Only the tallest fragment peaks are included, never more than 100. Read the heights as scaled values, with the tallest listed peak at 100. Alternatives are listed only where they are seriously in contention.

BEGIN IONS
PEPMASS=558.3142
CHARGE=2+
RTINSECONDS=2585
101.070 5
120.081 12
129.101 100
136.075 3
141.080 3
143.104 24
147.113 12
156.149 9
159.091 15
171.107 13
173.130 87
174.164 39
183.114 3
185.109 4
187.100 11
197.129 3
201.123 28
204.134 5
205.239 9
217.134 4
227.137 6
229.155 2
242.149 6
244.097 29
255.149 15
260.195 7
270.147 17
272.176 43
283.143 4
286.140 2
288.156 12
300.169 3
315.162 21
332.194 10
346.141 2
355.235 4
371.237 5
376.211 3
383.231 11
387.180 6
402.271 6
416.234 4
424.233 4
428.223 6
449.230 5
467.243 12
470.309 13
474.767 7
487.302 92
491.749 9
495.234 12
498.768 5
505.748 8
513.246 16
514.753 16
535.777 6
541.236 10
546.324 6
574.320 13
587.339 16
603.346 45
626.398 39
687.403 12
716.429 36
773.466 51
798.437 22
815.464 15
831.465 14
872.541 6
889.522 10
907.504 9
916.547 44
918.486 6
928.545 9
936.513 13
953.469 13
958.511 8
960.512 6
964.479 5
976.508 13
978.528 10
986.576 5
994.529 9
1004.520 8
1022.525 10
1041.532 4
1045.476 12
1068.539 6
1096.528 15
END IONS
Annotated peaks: 272.176 = y2, 371.237 = y3, 470.309 = y4, 626.398 = y6, 773.466 = y7, 872.541 = y8, 244.097 = b3, 255.149 = y2-NH3, 101.070 = a2, 120.081 = imm. F
Matches:
* AGDVFGVVVPR (secure, 99%)
Calculated monoisotopic mass: 1114.6135 Da; Precursor mass error: +0.3 ppm; Intensity explained: 17%; Cleavages seen: 6 of 10; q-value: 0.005; Order taken from the database: A1-D3, G6-V7, P10-R11

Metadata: Enzyme: trypsin.